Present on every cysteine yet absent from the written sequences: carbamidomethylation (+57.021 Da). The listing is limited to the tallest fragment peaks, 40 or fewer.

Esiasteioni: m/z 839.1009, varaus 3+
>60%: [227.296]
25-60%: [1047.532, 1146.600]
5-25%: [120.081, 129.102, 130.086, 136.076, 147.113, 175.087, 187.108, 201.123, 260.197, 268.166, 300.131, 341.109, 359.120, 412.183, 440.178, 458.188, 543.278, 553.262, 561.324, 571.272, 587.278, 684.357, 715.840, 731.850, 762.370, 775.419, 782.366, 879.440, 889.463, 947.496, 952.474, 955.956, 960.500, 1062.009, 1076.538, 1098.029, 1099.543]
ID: ENDVIISINGQSVVSANDVSDVIK (almost certain, 99%)
Modified residues: none; Molecular formula: C106H179N29O41; Share of listed intensity explained: 52%; Backbone bonds with an ion: 12 of 23; From protein: Serine protease HTRA1 (HTRA1, Q92743); Species: Homo sapiens; Order taken from the database: E1-D3, S7-V13, D18-V19, S20-V22
Matched peaks:
  147.113 y1
  260.197 y2
  561.324 y5
  775.419 y7
  889.463 y8
  960.500 y9
  1047.532 y10
  1146.600 y11
  359.120 b3
  458.188 b4
  571.272 b5
  684.357 b6
  129.102 y1-18
  130.086 y1-17
  341.109 b3-18
  440.178 b4-18
  553.262 b5-18
  543.278 a5
  187.108 SV internal
  201.123 IS internal
  300.131 NGQ internal

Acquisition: Species sampled: Homo sapiens. enzyme=trypsin. Instrument: Orbitrap Exploris 480 (fragmentation by HCD).